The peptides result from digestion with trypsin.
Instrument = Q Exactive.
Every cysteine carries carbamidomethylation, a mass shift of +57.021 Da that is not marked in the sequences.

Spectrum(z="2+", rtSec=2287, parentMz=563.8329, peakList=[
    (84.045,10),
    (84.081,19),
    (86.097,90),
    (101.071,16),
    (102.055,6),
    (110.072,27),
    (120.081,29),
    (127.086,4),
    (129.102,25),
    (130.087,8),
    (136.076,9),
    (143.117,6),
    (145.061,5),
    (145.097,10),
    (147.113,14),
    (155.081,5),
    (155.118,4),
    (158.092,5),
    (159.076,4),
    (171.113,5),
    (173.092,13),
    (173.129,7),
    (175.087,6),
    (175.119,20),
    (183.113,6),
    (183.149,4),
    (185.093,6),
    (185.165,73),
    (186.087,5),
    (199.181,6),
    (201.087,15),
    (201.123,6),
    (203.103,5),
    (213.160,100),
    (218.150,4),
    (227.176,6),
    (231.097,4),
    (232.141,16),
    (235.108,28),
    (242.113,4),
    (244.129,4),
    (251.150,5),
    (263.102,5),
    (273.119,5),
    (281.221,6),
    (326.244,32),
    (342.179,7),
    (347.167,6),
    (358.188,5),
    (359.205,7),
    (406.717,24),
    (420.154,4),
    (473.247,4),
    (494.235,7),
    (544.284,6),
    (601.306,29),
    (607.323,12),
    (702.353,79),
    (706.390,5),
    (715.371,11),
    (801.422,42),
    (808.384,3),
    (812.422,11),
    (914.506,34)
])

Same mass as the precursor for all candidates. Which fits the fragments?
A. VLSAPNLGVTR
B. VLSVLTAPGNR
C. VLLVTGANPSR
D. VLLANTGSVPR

Answer C: VLLVTGANPSR. Compare the matched b and y ions: 3 for A, 3 for B, 10 for C and 5 for D.

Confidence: very high, 99%
Fragment ions:
213.160 → b2
86.097 → L/I immonium
702.353 → y7
185.165 → a2
801.422 → y8
914.506 → y9
326.244 → b3
601.306 → y6
175.119 → y1
173.129 → internal VT-CO
359.205 → y3
342.179 → y3-NH3
199.181 → internal LL-CO
201.123 → internal VT
183.113 → internal VT-H2O
185.093 → internal PS
544.284 → y5
227.176 → internal LL
186.087 → internal AN
158.092 → y1-NH3
473.247 → y4
159.076 → internal TG